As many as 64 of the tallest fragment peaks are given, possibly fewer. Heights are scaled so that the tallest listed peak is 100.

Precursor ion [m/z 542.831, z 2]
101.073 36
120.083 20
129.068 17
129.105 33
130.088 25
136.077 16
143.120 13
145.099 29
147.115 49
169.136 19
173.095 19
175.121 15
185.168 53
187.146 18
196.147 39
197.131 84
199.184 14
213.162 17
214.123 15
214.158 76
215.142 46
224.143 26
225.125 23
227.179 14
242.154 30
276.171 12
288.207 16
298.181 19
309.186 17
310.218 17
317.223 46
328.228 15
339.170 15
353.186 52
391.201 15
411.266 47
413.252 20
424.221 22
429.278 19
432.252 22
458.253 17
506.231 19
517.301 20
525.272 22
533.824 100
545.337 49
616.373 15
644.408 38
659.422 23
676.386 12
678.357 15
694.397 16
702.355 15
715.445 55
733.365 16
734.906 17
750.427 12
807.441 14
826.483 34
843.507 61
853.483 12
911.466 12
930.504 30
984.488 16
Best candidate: QIQAVLDGIK - 99%
Mods: none; Calculated monoisotopic mass: 1083.6288 Da; Explained intensity: 51%; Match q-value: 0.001; Taxon: Brochothrix thermosphacta; Neutral mass: 1083.647 Da
Fragment annotation:
| m/z | ion |
|---|---|
| 147.115 | y_1 |
| 317.223 | y_3 |
| 432.252 | y_4 |
| 545.337 | y_5 |
| 644.408 | y_6 |
| 715.445 | y_7 |
| 843.507 | y_8 |
| 242.154 | b_2 |
| 129.105 | y_1-H2O |
| 130.088 | y_1-NH3 |
| 826.483 | y_8-NH3 |
| 413.252 | y_8-H2O^2 |
| 224.143 | b_2-H2O |
| 225.125 | b_2-NH3 |
| 353.186 | b_3-NH3 |
| 424.221 | b_4-NH3 |
| 750.427 | b_7-H2O |
| 807.441 | b_8-H2O |
| 101.073 | a_1 |
| 214.158 | a_2 |
| 533.824 | precursor-H2O^2 |
| 185.168 | internal-VL-CO |
| 213.162 | internal-VL |

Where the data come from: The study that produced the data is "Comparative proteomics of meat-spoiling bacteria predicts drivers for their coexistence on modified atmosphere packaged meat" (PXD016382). Experimental condition: material: bacterial cells; medium: meat simulation medium; time: exponential growth phase. The peptides result from digestion with trypsin. Instrument and fragmentation method: Q Exactive HF-X, HCD.